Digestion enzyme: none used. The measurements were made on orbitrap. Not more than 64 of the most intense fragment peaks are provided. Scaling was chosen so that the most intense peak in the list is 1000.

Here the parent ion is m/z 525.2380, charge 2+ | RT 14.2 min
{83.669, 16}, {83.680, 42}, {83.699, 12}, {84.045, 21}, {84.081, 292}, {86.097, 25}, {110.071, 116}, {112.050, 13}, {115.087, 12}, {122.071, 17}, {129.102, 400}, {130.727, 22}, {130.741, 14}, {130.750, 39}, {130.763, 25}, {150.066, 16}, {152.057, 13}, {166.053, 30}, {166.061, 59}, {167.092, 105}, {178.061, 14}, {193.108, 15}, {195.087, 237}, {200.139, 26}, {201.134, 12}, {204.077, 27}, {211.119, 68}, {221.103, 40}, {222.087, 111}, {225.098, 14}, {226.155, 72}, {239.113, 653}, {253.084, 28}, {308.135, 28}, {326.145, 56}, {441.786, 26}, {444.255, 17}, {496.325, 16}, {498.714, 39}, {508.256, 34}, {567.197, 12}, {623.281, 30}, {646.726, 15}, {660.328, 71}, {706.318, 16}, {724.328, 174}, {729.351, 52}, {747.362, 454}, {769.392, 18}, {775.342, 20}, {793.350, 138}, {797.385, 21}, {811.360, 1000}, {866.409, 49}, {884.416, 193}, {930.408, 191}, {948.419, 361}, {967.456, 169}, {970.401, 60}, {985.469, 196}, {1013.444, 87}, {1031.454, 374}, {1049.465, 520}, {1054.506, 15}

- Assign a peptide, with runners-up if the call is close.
  - THSTDRVSM(+15.99) [0.99]

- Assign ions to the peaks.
  110.071 [immonium H], 166.053 [y(1)], 211.119 [a(2)], 221.103 [b(2)-H2O], 225.098 [int HS], 239.113 [b(2)], 253.084 [y(2)], 308.135 [b(3)-H2O], 326.145 [b(3)], 444.255 [y(4)-CH4SO], 508.256 [y(4)], 623.281 [y(5)], 660.328 [y(6)-CH4SO], 706.318 [y(6)-H2O], 724.328 [y(6)], 747.362 [y(7)-CH4SO], 769.392 [a(7)], 793.350 [y(7)-H2O], 797.385 [b(7)], 811.360 [y(7)], 866.409 [b(8)-H2O], 884.416 [b(8)], 930.408 [y(8)-H2O], 948.419 [y(8)], 1049.465 [precursor]